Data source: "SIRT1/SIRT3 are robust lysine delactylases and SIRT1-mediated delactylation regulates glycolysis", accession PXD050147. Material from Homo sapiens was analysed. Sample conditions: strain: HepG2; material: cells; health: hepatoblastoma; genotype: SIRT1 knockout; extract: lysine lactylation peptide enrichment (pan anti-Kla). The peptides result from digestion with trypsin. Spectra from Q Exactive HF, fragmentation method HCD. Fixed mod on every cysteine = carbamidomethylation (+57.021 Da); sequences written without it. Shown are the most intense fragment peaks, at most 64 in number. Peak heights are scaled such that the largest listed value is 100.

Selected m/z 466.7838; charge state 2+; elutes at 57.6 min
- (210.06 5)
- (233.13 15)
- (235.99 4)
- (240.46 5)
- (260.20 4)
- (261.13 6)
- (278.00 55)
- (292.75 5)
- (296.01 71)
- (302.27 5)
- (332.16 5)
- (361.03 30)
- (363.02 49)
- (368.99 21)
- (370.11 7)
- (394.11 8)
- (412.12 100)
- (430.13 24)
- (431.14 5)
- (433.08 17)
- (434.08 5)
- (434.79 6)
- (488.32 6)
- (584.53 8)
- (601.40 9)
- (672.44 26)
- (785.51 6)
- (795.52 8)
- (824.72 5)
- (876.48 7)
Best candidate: M[Oxidation]LALLK[Lactyl]R
Conf.: uncertain
Runners-up: none in contention
Precursor neutral mass: 931.553 Da
Peak annotations:
- (210.06 5) = ?
- (233.13 15) = a2
- (235.99 4) = ?
- (240.46 5) = ?
- (260.20 4) = ?
- (261.13 6) = b2
- (278.00 55) = ?
- (292.75 5) = ?
- (296.01 71) = ?
- (302.27 5) = ?
- (332.16 5) = b3
- (361.03 30) = ?
- (363.02 49) = ?
- (368.99 21) = ?
- (370.11 7) = ?
- (394.11 8) = ?
- (412.12 100) = ?
- (430.13 24) = ?
- (431.14 5) = ?
- (433.08 17) = ?
- (434.08 5) = ?
- (434.79 6) = ?
- (488.32 6) = y3
- (584.53 8) = ?
- (601.40 9) = y4
- (672.44 26) = y5
- (785.51 6) = ?
- (795.52 8) = ?
- (824.72 5) = ?
- (876.48 7) = ?